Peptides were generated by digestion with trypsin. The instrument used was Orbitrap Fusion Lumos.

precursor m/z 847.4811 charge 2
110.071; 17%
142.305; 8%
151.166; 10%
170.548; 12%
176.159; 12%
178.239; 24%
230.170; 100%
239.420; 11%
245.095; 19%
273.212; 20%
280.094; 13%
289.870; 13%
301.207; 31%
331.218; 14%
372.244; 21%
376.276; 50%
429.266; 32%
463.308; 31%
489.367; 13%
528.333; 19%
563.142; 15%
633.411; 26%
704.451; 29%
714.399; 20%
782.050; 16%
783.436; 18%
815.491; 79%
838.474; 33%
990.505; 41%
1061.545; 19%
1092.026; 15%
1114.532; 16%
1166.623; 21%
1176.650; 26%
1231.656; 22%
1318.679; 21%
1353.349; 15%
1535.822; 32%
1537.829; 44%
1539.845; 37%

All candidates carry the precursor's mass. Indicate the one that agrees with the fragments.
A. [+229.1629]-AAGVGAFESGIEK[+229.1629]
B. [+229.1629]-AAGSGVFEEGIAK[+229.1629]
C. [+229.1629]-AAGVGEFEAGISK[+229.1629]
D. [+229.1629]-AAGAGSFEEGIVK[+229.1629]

C fits best.

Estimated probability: 99%
Annotation: whole tag = 230.170, a1 = 273.212, b1 = 301.207, b2 = 372.244, y1 = 376.276, b3 = 429.266, y2 = 463.308, b4 = 528.333, y4 = 633.411, y5 = 704.451, b6 = 714.399, prec-H2O++ = 838.474, b8 = 990.505, b9 = 1061.545, y9 = 1166.623, b11 = 1231.656, b12 = 1318.679